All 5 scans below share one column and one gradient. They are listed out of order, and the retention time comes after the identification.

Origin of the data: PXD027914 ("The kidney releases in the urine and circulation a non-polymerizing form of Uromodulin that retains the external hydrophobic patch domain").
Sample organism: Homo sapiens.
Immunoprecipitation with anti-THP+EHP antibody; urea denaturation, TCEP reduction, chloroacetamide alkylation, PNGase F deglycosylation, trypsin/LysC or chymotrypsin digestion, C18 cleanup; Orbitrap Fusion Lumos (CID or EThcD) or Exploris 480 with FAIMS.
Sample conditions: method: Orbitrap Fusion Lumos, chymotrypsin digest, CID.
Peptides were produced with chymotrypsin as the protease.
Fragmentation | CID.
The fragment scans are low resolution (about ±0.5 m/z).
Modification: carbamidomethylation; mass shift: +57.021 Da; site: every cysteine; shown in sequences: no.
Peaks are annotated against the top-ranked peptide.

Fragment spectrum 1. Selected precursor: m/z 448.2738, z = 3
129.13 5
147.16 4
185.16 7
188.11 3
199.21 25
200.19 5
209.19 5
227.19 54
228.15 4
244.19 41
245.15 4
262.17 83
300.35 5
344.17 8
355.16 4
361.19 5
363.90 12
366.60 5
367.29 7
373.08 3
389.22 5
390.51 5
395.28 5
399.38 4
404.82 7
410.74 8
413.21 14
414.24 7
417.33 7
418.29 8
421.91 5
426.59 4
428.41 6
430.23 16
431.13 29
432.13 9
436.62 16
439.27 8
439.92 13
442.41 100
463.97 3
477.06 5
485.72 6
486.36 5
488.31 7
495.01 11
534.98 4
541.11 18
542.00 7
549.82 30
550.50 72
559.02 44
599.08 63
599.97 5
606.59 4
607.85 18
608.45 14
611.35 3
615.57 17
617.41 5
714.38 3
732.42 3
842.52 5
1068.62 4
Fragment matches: y1 147.16, y4 417.33, y5 488.31, y6 617.41, y7 732.42, y8^2 431.13, y9^2 495.01, y10^2 559.02, y11^2 615.57, b2 227.19, b3 355.16, b5 611.35, b6^2 363.90, b7^2 428.41, b8^2 463.97, b10 1068.62, b10^2 534.98, b11^2 599.08, y10-H2O^2 549.82, a2 199.21, prec-H2O^3 442.41
Match: LIQKKDEAAAKK
Posterior probability: 0.99
Other contenders: -
tR = 2.6 min

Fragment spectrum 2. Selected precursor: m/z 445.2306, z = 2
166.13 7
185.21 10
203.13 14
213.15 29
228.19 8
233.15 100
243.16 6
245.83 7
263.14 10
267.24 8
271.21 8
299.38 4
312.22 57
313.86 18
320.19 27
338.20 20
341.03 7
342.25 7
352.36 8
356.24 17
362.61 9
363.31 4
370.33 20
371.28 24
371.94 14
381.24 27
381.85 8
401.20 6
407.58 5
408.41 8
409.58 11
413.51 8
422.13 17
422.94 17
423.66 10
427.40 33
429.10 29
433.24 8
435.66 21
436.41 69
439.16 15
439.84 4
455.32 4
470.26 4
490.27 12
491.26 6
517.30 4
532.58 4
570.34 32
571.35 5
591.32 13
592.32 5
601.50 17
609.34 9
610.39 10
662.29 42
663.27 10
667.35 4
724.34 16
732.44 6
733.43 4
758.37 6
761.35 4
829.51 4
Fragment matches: y1 166.13, y3 320.19, y5 591.32, y6 662.29, y7 761.35, y7^2 381.24, b3 228.19, b5 455.32, b6 570.34, b7 667.35, b8 724.34, a4 271.21, prec-H2O^2 436.41, b6 M+1 571.35, y5 M+1 592.32, y6 M+1 663.27
Match: AGVARDPGF
Posterior probability: 0.99
Other contenders: -
tR = 24.6 min

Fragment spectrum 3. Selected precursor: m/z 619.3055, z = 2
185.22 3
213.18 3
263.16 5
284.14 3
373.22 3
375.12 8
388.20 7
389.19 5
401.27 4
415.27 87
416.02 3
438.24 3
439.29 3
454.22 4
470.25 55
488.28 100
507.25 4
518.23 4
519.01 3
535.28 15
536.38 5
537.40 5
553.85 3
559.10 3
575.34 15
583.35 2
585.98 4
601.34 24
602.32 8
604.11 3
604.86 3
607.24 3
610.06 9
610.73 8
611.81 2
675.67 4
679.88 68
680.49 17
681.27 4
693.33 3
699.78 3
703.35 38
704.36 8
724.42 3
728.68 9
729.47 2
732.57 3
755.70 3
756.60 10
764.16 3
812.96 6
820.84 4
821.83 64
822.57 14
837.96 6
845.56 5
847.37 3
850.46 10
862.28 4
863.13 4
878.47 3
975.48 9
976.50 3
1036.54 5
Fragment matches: y2 263.16, y7 703.35, y8 850.46, y9 1036.54, b3 388.20, b8 847.37, b9 975.48, b9^2 488.28, y3-H2O 373.22, b2-NH3 185.22, b4-NH3 518.23, a4 507.25, b4 or y5 535.28, y7 M+1 704.36, b9 M+1 976.50
Match: SNWFPAGSKPF
Posterior probability: 0.99
Other contenders: -
tR = 81.9 min

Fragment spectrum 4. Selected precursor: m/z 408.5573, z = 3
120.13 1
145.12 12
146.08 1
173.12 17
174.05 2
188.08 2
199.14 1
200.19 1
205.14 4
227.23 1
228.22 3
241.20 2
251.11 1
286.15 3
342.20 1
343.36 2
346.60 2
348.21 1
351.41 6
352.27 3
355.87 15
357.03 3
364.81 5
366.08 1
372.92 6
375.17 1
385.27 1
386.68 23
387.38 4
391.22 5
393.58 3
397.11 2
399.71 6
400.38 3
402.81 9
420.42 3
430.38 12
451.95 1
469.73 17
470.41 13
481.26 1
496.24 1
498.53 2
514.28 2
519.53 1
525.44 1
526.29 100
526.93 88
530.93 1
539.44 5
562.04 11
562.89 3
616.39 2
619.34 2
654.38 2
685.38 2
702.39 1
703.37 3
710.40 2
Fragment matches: y6^2 355.87, y7^2 420.42, y8^2 469.73, y9^2 526.29, y9^3 351.41, y10^2 562.04, b2 173.12, b3 286.15, a2 145.12, prec-H2O^3 402.81
Match: TALVEPHGRIM
Posterior probability: 0.99
Other contenders: -
tR = 32.8 min

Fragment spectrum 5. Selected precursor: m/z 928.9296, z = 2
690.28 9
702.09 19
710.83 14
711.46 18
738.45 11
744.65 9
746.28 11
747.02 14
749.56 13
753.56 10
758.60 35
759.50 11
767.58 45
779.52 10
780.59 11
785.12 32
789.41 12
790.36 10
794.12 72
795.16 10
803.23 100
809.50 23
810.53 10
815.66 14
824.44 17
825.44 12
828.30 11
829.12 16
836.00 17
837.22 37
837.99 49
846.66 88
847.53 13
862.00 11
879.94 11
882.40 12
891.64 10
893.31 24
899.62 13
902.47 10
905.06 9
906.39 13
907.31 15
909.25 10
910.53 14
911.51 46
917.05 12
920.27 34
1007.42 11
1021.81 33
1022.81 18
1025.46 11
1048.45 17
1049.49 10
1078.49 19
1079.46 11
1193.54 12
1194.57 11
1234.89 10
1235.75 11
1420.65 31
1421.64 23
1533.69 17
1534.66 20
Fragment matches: y7 779.52, b6 690.28, b8 906.39, b9 1007.42, b10 1078.49, b11 1193.54, b13 1420.65, b14 1533.69, b14^2 767.58, b15^2 803.23, b16^2 846.66, prec-H2O^2 920.27, b10 M+1 1079.46, b11 M+1 1194.57, b13 M+1 1421.64, b14 M+1 1534.66
Match: SRETTDTDTADQVIASF
Posterior probability: 0.99
Other contenders: -
tR = 86.0 min